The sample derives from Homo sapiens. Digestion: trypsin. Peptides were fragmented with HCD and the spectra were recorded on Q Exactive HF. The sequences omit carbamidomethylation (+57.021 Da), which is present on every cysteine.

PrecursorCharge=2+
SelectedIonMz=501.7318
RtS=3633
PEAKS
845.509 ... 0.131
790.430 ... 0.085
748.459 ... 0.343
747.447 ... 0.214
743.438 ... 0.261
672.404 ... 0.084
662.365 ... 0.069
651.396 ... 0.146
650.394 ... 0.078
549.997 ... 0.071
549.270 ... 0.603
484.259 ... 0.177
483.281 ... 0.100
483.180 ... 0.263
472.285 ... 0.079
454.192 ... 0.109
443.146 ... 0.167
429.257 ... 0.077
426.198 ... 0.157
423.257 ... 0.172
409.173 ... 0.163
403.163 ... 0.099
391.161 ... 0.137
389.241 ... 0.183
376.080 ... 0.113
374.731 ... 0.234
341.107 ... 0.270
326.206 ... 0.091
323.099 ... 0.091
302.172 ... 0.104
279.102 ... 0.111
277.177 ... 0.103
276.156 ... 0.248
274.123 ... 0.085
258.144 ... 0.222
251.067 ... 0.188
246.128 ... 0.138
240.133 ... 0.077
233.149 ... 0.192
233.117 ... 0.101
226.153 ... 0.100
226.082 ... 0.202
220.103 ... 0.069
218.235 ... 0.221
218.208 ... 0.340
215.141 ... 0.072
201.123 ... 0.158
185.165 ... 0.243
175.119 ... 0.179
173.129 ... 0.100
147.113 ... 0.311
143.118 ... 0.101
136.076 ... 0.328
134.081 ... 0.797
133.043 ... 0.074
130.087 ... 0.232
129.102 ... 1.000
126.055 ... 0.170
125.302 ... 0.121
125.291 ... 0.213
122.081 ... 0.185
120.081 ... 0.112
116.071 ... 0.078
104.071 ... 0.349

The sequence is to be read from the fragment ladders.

The neutral mass is 1001.449 Da for the 2+ precursor at m/z 501.7318.

From the C-terminus, the y series, with water plus one proton (19.018) as its origin:
y1 147.113: +128.095 = K
y2 276.156: +129.043 = E
y3 389.241: +113.085 = L/I
y4 549.270: +160.029 = C(+57.02)
Between the last y ion and the whole peptide (MH+): 453.19 = residues left unassigned

The b ladder begins at 1.007 (a proton) and is read from the N-terminus:
b 226.082: +225.075 = residues left unassigned
b 341.107: +115.025 = D
b 454.192: +113.085 = L/I

Reading, N- to C-terminus: [gap 225.075]DLCLEK (unresolved stretches are given as masses). L stands for leucine or isoleucine, which have the same mass.

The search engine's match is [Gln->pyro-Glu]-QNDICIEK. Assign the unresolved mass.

225.075: [Gln->pyro-Glu]-QN, 225.075 by calculation
The whole peptide comes to 1001.449 Da, against 1001.449 measured.

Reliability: high, 99%
Fragment annotation: 129.102 [y1-H2O]; 549.270 [y4]; 147.113 [y1]; 341.107 [b3]; 276.156 [y2]; 130.087 [y1-NH3]; 258.144 [y2-H2O]; 226.082 [b2]; 389.241 [y3]; 426.198 [a4]; 454.192 [b4]; 403.163 [internal CIE]; 323.099 [b3-H2O]; 133.043 [imm. C(cam)]